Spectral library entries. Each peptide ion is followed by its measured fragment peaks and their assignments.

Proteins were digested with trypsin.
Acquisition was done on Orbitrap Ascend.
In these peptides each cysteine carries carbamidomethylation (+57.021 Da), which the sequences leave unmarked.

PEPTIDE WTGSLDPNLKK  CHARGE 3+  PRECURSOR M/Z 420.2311
88.0397 12 imm. D
92.9019 9
97.3191 9
103.2381 9
110.0719 10
120.0812 14
120.5022 10
120.5245 12
120.5422 13
120.5476 21
120.5537 21
120.5594 33
120.5652 44
120.5722 94
120.5782 36
120.5846 28
120.5906 23
120.5962 16
120.6018 11
120.6137 11
129.1024 31 y1-H2O+
130.0653 29
130.0867 19 y1-NH3+
132.0811 22
143.4817 36
147.1132 20 y1+
159.0916 59 imm. W
162.6759 9
170.0606 23
170.0956 10
187.3164 11
212.1032 18
221.5508 9
242.1874 12
243.1151 11
271.1076 13
275.1158 11
275.2089 14 y2+
291.1932 11
300.1970 100 y5++
325.1853 11 int PNL
353.1982 10
400.7385 9
414.7570 14
414.8904 16
415.2528 9
453.2816 16 int PNLK
486.2798 27 y9++
500.2496 13
502.3358 15 y4+
536.8032 14 y10++
563.2982 12
599.3869 88 y5+
714.4153 29 y6+
816.4437 13
How sure: confident, 99%